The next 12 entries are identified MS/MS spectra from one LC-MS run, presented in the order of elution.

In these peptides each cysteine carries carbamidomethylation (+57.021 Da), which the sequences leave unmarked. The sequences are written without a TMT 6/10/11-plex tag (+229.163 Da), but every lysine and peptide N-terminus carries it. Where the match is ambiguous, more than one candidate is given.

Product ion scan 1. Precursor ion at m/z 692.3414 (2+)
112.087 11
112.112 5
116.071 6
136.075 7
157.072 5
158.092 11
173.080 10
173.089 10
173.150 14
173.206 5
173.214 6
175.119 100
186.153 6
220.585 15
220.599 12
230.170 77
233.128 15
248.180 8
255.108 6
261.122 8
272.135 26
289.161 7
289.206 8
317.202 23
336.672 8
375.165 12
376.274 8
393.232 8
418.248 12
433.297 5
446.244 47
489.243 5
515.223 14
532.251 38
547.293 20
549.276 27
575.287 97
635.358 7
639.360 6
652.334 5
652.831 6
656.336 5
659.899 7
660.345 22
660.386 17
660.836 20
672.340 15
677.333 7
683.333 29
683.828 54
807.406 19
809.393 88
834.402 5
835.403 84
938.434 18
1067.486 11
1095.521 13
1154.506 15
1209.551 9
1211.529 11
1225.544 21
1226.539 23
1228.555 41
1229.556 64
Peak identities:
| m/z | ion |
|---|---|
| 175.12 | y1 |
| 289.16 | y2 |
| 549.28 | y4 |
| 809.39 | y6 |
| 938.43 | y7 |
| 1067.49 | y8 |
| 317.20 | b1 |
| 446.24 | b2 |
| 575.29 | b3 |
| 672.34 | b4 |
| 835.40 | b5 |
| 1095.52 | b7 |
| 1209.55 | b8 |
| 158.09 | y1-NH3 |
| 272.14 | y2-NH3 |
| 532.25 | y4-NH3 |
| 289.21 | a1 |
| 418.25 | a2 |
| 547.29 | a3 |
| 807.41 | a5 |
| 683.33 | precursor-H2O^2+ |
| 683.83 | precursor-NH3^2+ |
| 233.13 | internal-PY-CO |
| 261.12 | internal-PY |
| 375.17 | internal-PYN |
| 112.09 | R-NH3 immonium |
| 136.08 | Y immonium |
| 230.17 | cleaved tag |
Peptide call: SEEPYPYNR (prob. 0.99)
PTMs: only the fixed ones
Formula: C59[13C]4H91N14[15N]O20
Mass error: +0.9 ppm
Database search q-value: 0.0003
Protein: Uncharacterized protein (E8L03_19365, A0ABX6NJV9)
Location: 26-34

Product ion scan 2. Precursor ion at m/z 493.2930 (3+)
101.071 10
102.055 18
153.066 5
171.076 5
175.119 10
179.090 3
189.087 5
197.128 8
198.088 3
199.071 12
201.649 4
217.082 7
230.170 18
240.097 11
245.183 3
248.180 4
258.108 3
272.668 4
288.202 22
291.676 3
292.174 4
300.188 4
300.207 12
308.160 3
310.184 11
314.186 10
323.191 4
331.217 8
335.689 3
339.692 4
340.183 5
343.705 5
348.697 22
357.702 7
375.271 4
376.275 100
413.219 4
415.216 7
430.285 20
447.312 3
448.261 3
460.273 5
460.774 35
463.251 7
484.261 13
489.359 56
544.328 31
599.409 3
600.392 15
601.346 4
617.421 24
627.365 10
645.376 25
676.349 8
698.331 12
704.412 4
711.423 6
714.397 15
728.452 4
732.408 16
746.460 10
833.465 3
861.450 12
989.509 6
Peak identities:
| m/z | ion |
|---|---|
| 376.28 | y1 |
| 489.36 | y2 |
| 245.18 | y2^2+ |
| 617.42 | y3 |
| 746.46 | y4 |
| 331.22 | b1 |
| 430.29 | b2 |
| 544.33 | b3 |
| 645.38 | b4 |
| 732.41 | b5 |
| 861.45 | b6 |
| 989.51 | b7 |
| 599.41 | y3-H2O |
| 600.39 | y3-NH3 |
| 728.45 | y4-H2O |
| 627.37 | b4-H2O |
| 714.40 | b5-H2O |
| 704.41 | a5 |
| 171.08 | internal-TS-H2O |
| 189.09 | internal-TS |
| 199.07 | internal-SE-H2O |
| 217.08 | internal-SE |
| 240.10 | internal-EQ-H2O |
| 258.11 | internal-EQ |
| 101.07 | Q immonium |
| 102.06 | E immonium |
| 230.17 | cleaved tag |
Peptide call: TVNTSEQLK (prob. 0.99)
PTMs: only the fixed ones
Formula: C58[13C]8H114N14[15N]2O21
Mass error: +1.2 ppm
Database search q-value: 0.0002
Protein: Probable periplasmic serine endoprotease DegP-like (DQK91_06545, A0A6P1ZJX4)
Location: 65-73

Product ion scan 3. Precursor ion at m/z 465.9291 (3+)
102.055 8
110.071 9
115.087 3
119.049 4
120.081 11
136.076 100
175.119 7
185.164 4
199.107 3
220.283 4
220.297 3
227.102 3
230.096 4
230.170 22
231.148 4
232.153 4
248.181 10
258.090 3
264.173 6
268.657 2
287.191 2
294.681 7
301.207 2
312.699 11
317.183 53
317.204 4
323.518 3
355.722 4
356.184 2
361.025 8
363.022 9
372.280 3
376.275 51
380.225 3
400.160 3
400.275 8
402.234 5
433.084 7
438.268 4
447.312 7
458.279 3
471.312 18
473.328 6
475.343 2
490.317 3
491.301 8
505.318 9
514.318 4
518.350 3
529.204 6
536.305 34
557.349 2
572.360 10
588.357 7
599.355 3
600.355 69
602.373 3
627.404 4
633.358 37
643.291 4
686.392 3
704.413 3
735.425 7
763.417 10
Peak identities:
| m/z | ion |
|---|---|
| 376.28 | y1 |
| 536.31 | y2 |
| 268.66 | y2^2+ |
| 633.36 | y3 |
| 317.18 | y3^2+ |
| 287.19 | b1 |
| 400.28 | b2 |
| 471.31 | b3 |
| 600.36 | b4 |
| 763.42 | b5 |
| 372.28 | a2 |
| 572.36 | a4 |
| 735.43 | a5 |
| 230.10 | internal-PC-CO |
| 258.09 | internal-PC |
| 102.06 | E immonium |
| 136.08 | Y immonium |
| 230.17 | cleaved tag |
Peptide call: GLAEYPCK (prob. 0.99)
PTMs: only the fixed ones
Formula: C57[13C]8H104N12[15N]2O17S
Mass error: +1.5 ppm
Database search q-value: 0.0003

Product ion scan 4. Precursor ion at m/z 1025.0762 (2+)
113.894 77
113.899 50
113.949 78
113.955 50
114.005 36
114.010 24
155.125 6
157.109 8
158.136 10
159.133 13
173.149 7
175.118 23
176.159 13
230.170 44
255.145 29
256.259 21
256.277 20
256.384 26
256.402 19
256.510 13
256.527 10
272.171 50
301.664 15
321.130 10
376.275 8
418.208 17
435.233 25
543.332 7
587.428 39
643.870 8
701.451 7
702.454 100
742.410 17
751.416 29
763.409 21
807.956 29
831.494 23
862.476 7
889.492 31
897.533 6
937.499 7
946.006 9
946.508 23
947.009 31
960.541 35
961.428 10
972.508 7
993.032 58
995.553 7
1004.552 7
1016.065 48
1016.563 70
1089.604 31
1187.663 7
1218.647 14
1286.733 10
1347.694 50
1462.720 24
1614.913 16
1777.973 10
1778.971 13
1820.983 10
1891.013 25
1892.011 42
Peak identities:
| m/z | ion |
|---|---|
| 175.12 | y1 |
| 272.17 | y2 |
| 435.23 | y3 |
| 763.41 | y6 |
| 862.48 | y7 |
| 1089.60 | y10 |
| 1218.65 | y11 |
| 1347.69 | y12 |
| 1462.72 | y13 |
| 587.43 | b1 |
| 702.45 | b2 |
| 831.49 | b3 |
| 960.54 | b4 |
| 1187.66 | b7 |
| 1286.73 | b8 |
| 643.87 | b8^2+ |
| 751.42 | b10^2+ |
| 1614.91 | b11 |
| 807.96 | b11^2+ |
| 1777.97 | b12 |
| 889.49 | b12^2+ |
| 157.11 | y1-H2O |
| 255.15 | y2-NH3 |
| 418.21 | y3-NH3 |
| 742.41 | b10-H2O^2+ |
| 1016.07 | precursor-H2O^2+ |
| 1016.56 | precursor-NH3^2+ |
| 230.17 | cleaved tag |
| 1778.97 | b12 M+1 |
Peptide call: KDEEGGIVSQIYPR (prob. 0.99)
PTMs: only the fixed ones
Formula: C85[13C]8H151N21[15N]2O28
Mass error: +3.4 ppm
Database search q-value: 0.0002

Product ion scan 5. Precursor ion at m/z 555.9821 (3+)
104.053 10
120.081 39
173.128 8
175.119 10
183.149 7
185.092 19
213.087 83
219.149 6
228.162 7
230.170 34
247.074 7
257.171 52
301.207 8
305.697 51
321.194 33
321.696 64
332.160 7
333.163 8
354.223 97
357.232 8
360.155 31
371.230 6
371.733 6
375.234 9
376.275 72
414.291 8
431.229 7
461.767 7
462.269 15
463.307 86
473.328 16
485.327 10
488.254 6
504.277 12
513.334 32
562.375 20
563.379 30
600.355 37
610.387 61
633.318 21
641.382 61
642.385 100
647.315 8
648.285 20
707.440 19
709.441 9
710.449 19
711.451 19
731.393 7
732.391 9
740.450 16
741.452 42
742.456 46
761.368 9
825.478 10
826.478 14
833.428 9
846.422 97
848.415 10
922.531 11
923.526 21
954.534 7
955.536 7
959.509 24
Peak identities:
| m/z | ion |
|---|---|
| 376.28 | y1 |
| 513.33 | y2 |
| 257.17 | y2^2+ |
| 610.39 | y3 |
| 305.70 | y3^2+ |
| 707.44 | y4 |
| 354.22 | y4^2+ |
| 301.21 | b1 |
| 414.29 | b2 |
| 485.33 | b3 |
| 600.36 | b4 |
| 731.39 | b5 |
| 846.42 | b6 |
| 959.51 | b7 |
| 104.05 | M immonium |
| 230.17 | cleaved tag |
Peptide call: ALADMDLPPHK (prob. 0.90)
PTMs: only the fixed ones
Formula: C69[13C]8H126N16[15N]2O20S
Mass error: -4.8 ppm
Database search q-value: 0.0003

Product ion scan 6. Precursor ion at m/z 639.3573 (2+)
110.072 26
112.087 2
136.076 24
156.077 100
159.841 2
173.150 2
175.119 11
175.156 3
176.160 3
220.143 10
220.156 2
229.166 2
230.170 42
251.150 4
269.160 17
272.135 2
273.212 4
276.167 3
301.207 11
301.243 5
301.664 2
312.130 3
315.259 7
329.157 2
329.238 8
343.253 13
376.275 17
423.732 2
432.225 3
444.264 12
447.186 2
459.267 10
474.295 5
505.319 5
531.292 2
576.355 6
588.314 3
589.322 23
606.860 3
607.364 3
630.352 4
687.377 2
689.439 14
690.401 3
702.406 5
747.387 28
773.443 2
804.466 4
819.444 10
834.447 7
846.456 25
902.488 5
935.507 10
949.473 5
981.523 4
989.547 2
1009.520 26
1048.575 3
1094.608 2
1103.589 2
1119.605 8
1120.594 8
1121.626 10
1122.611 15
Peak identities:
| m/z | ion |
|---|---|
| 175.12 | y1 |
| 459.27 | y4 |
| 588.31 | y5 |
| 687.38 | y6 |
| 834.45 | y7 |
| 949.47 | y8 |
| 329.24 | b1 |
| 444.26 | b2 |
| 690.40 | b4 |
| 819.44 | b5 |
| 989.55 | b7 |
| 1103.59 | b8 |
| 272.14 | y2-NH3 |
| 329.16 | y3-NH3 |
| 301.24 | a1 |
| 630.35 | precursor-H2O^2+ |
| 112.09 | R-NH3 immonium |
| 230.17 | cleaved tag |
Peptide call: VDFVELGNR (prob. 0.90)
PTMs: only the fixed ones
Formula: C54[13C]4H93N14[15N]O17
Mass error: +1.7 ppm
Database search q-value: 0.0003
Protein: NADPH-dependent glutamate synthase (gltA, A0ABX6NG49)
Location: 250-258

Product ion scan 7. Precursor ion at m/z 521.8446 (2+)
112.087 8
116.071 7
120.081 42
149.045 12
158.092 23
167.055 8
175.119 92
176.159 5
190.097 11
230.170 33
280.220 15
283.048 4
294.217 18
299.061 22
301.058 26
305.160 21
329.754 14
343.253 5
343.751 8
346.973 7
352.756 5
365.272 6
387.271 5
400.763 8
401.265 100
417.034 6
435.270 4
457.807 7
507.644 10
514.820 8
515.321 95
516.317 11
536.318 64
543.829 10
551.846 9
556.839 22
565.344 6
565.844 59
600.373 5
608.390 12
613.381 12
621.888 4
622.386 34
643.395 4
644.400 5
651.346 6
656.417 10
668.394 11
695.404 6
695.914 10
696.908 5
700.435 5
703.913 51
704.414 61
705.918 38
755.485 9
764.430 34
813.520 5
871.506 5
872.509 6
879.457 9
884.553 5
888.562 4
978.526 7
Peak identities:
| m/z | ion |
|---|---|
| 175.12 | y1 |
| 387.27 | y3 |
| 516.32 | y4 |
| 700.44 | y6 |
| 343.25 | b1 |
| 656.42 | b4 |
| 755.49 | b5 |
| 158.09 | y1-NH3 |
| 112.09 | R-NH3 immonium |
| 230.17 | cleaved tag |
Peptide call: LALEVLR (prob. 0.90)
PTMs: only the fixed ones
Formula: C45[13C]4H88N11[15N]O12
Mass error: -0.3 ppm
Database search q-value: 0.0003
Probable second peptide in the scan: KVDLDTLFR, charge 3, m/z 522.32; its peaks: y3 435.27, y4 536.32, y5 651.35, y6 764.43, y7 879.46, y8 978.53

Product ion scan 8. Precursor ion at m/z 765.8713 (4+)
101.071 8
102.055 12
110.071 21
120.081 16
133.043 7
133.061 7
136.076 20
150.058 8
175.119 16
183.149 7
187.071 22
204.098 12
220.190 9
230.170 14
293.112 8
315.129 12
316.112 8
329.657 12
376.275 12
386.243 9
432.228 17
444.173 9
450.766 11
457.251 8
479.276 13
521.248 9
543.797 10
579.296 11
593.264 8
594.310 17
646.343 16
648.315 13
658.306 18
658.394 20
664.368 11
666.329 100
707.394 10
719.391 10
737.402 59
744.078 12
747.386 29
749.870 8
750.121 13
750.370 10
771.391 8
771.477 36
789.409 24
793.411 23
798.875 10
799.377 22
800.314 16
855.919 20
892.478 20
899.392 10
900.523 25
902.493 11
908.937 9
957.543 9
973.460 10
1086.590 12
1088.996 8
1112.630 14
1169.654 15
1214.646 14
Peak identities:
| m/z | ion |
|---|---|
| 175.12 | y1 |
| 521.25 | y4 |
| 658.31 | y5 |
| 329.66 | y5^2+ |
| 771.39 | y6 |
| 646.34 | b4 |
| 793.41 | b5 |
| 892.48 | b6 |
| 908.94 | b15^2+ |
| 973.46 | b16^2+ |
| 1089.00 | b18^2+ |
| 457.25 | y4-CH4SO |
| 594.31 | y5-CH4SO |
| 707.39 | y6-CH4SO |
| 749.87 | precursor-CH4SO^4+ |
| 101.07 | Q immonium |
| 102.06 | E immonium |
| 110.07 | H immonium |
| 120.08 | F immonium |
| 133.04 | C(cam) immonium |
| 230.17 | cleaved tag |
| 750.12 | precursor-CH4SO^4+ M+1 |
| 750.37 | precursor-CH4SO^4+ M+2 |
Peptide call: LDGMFVLGTSHADNEECALIHQAM(+15.99)R (prob. 0.90)
PTMs: oxidation on M24
Formula: C126[13C]4H207N36[15N]O42S3
Mass error: +3.1 ppm
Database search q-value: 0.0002

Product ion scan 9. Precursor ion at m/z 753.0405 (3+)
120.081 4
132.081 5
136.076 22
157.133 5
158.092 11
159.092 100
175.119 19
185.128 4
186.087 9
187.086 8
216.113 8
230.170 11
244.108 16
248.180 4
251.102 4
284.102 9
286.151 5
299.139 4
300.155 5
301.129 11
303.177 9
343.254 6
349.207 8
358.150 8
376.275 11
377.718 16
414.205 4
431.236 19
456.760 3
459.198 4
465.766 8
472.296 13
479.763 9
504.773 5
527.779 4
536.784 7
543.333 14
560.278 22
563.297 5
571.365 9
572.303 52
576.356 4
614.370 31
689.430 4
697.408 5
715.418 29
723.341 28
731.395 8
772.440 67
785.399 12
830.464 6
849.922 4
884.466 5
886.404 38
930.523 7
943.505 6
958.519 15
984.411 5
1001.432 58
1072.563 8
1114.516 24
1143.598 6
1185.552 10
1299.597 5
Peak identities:
| m/z | ion |
|---|---|
| 175.12 | y1 |
| 303.18 | y2 |
| 431.24 | y3 |
| 560.28 | y4 |
| 723.34 | y5 |
| 886.40 | y6 |
| 1001.43 | y7 |
| 1114.52 | y8 |
| 1185.55 | y9 |
| 1299.60 | y10 |
| 343.25 | b1 |
| 472.30 | b2 |
| 543.33 | b3 |
| 614.37 | b4 |
| 715.42 | b5 |
| 772.44 | b6 |
| 958.52 | b7 |
| 1072.56 | b8 |
| 1143.60 | b9 |
| 158.09 | y1-NH3 |
| 286.15 | y2-NH3 |
| 414.21 | y3-NH3 |
| 984.41 | y7-NH3 |
| 697.41 | b5-H2O |
| 930.52 | a7 |
| 157.13 | internal-AL-CO |
| 185.13 | internal-AL |
| 186.09 | internal-NA |
| 216.11 | internal-GW-CO |
| 244.11 | internal-GW |
| 300.16 | internal-ALD |
| 301.13 | internal-WN |
| 358.15 | internal-GWN |
| 459.20 | internal-TGWN |
| 136.08 | Y immonium |
| 159.09 | W immonium |
| 230.17 | cleaved tag |
Peptide call: IEAATGWNALDYYEQQR (prob. 0.99)
PTMs: only the fixed ones
Formula: C98[13C]4H150N25[15N]O32
Mass error: -0.8 ppm
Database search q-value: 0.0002
Protein: Alanine--tRNA ligase (alaS, A0ABX6NMT4)
Location: 704-720

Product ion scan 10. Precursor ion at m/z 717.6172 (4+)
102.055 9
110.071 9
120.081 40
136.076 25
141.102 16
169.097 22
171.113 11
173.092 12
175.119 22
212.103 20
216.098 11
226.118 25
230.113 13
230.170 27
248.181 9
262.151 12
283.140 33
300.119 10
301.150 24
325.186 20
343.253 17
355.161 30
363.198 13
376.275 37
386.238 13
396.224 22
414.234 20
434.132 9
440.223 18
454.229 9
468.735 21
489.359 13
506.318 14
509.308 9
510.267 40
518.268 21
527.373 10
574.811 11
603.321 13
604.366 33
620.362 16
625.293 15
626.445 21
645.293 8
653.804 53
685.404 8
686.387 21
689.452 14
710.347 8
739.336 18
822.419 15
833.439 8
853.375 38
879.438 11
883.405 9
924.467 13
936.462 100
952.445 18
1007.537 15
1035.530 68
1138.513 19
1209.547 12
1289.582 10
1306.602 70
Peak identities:
| m/z | ion |
|---|---|
| 175.12 | y1 |
| 262.15 | y2 |
| 363.20 | y3 |
| 510.27 | y4 |
| 625.29 | y5 |
| 739.34 | y6 |
| 853.38 | y7 |
| 952.45 | y8 |
| 1138.51 | y10 |
| 1209.55 | y11 |
| 1306.60 | y12 |
| 653.80 | y12^2+ |
| 710.35 | y13^2+ |
| 343.25 | b1 |
| 506.32 | b2 |
| 620.36 | b3 |
| 822.42 | b5 |
| 879.44 | b6 |
| 936.46 | b7 |
| 1035.53 | b8 |
| 1289.58 | y12-NH3 |
| 645.29 | y12-NH3^2+ |
| 1007.54 | a8 |
| 141.10 | internal-PA-CO |
| 169.10 | internal-PA |
| 171.11 | internal-LG |
| 173.09 | internal-AT |
| 212.10 | internal-GAT-H2O |
| 226.12 | internal-PAG |
| 230.11 | internal-GAT |
| 301.15 | internal-GATA |
| 355.16 | internal-PAGE |
| 454.23 | internal-PAGEV |
| 102.06 | E immonium |
| 120.08 | F immonium |
| 136.08 | Y immonium |
| 230.17 | cleaved tag |
Peptide call: LYNSDGGVLGATALPAGEVNNDFTSR (prob. 0.99)
PTMs: only the fixed ones
Formula: C121[13C]4H196N33[15N]O43
Mass error: +3.4 ppm
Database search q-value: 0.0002

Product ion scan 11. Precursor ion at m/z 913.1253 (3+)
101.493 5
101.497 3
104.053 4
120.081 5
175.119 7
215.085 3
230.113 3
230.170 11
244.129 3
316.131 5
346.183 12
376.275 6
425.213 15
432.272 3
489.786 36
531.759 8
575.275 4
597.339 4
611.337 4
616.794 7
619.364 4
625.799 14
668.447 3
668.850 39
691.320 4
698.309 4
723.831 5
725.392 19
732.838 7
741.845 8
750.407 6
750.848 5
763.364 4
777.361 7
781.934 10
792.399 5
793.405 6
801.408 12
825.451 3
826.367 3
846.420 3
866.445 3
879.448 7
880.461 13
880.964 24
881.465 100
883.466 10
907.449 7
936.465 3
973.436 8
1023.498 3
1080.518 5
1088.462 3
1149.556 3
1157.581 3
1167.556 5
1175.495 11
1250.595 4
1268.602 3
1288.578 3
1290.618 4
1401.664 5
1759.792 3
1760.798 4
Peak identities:
| m/z | ion |
|---|---|
| 175.12 | y1 |
| 425.21 | y3 |
| 698.31 | y6 |
| 826.37 | y7 |
| 973.44 | y8 |
| 1088.46 | y9 |
| 1175.50 | y10 |
| 1288.58 | y11 |
| 1401.66 | y12 |
| 1759.79 | y15 |
| 432.27 | b3^2+ |
| 489.79 | b4^2+ |
| 611.34 | b6^2+ |
| 668.85 | b7^2+ |
| 725.39 | b8^2+ |
| 781.93 | b9^2+ |
| 825.45 | b10^2+ |
| 907.45 | precursor-NH3^3+ |
| 120.08 | F immonium |
| 230.17 | cleaved tag |
| 1760.80 | y15 M+1 |
Peptide call: FKEDGWDLISDFQTGDSYR (prob. 0.98)
PTMs: only the fixed ones
Formula: C118[13C]8H183N27[15N]2O39
Mass error: +3.8 ppm
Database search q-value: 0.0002

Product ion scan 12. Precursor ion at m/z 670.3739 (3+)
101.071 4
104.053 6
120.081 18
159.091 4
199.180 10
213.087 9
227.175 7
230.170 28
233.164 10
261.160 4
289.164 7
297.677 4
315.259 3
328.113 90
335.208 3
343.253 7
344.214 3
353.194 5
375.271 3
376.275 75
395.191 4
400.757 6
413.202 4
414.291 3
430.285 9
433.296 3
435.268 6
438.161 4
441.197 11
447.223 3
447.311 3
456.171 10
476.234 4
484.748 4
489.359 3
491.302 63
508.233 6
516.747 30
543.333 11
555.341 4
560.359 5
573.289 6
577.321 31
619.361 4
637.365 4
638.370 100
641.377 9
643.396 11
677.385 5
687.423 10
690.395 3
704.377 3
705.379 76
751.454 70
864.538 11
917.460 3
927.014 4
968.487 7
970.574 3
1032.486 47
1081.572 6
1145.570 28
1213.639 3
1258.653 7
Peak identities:
| m/z | ion |
|---|---|
| 376.28 | y1 |
| 491.30 | y2 |
| 638.37 | y3 |
| 751.45 | y4 |
| 864.54 | y5 |
| 430.29 | b2 |
| 577.32 | b3 |
| 705.38 | b4 |
| 917.46 | b6 |
| 1032.49 | b7 |
| 1145.57 | b8 |
| 1258.65 | b9 |
| 641.38 | b4-CH4SO |
| 968.49 | b7-CH4SO |
| 1081.57 | b8-CH4SO |
| 677.39 | a4 |
| 199.18 | internal-LI-CO |
| 213.09 | internal-PD |
| 227.18 | internal-LI |
| 233.16 | internal-LF-CO |
| 261.16 | internal-LF |
| 328.11 | internal-PDD |
| 441.20 | internal-PDDL |
| 456.17 | internal-QPDD |
| 101.07 | Q immonium |
| 104.05 | M immonium |
| 120.08 | F immonium |
| 230.17 | cleaved tag |
Peptide call: SLM(+15.99)QPDDLILFDK (prob. 0.99)
PTMs: oxidation on M3
Formula: C85[13C]8H151N17[15N]2O27S
Mass error: +2.1 ppm
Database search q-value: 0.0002
Protein: Pyridoxal phosphate-dependent aminotransferase family protein (DQK91_13205, A0A6P1ZG08)
Location: 121-133

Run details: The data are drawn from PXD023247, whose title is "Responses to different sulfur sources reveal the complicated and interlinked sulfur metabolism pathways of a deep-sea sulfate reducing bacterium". Material from Oceanidesulfovibrio marinus was analysed. The sample: run type: fraction series; strain: CS1; material: cells. The peptides result from digestion with trypsin. MS instrument: Q Exactive Plus | fragmentation: HCD.